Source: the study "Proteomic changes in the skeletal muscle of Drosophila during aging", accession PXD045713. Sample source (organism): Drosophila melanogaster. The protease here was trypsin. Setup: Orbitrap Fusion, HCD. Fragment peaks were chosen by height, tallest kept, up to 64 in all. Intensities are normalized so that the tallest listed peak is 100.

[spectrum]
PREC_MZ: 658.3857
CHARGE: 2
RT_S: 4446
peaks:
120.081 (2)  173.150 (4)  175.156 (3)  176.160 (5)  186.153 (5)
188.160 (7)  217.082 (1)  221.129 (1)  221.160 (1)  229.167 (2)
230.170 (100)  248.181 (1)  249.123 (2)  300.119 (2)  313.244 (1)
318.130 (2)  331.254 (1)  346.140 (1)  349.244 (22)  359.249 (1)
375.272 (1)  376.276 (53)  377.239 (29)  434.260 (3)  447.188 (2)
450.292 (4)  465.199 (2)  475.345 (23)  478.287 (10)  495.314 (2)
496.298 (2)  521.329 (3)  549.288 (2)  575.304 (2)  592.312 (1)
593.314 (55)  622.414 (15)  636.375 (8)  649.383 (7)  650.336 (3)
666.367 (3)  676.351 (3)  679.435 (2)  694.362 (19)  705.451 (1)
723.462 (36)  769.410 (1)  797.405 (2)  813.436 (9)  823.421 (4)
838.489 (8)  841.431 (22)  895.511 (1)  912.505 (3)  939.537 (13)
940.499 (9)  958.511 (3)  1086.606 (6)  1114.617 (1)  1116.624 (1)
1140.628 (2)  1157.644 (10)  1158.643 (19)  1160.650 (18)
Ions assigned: y(1) +K(tmt) (376.276), y(2) +V (475.345), y(3) +F (622.414), y(4) +T (723.462), y(5) +D (838.489), y(6) +T (939.537), b(1) +(tmt)-F (377.239), b(2) +T (478.287), b(3) +D (593.314), b(4) +T (694.362), b(5) +F (841.431), b(6) +V (940.499), y(1)-NH3 (359.249), y(4)-H2O (705.451), b(3)-H2O (575.304), b(4)-H2O (676.351), b(5)-H2O (823.421), a(1) (349.244), a(2) (450.292), a(4) (666.367), a(5) (813.436), a(6) (912.505), parent-H2O(2+) (649.383), int. TD (217.082), int. TF-CO (221.129), int. TF (249.123), int. TDT-H2O (300.119), int. TDT (318.130), int. TDTF (465.199), immonium F (120.081), cleaved tag (230.170)
Candidate: (tmt)-FTDTFVK(tmt) (very strong)
Elemental formula: C57[13C]8H100N10[15N]2O16; Mass error: -1.6 ppm; Share of listed intensity explained: 78%; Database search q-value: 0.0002; Taxon: Drosophila melanogaster; Precursor neutral mass: 1314.757 Da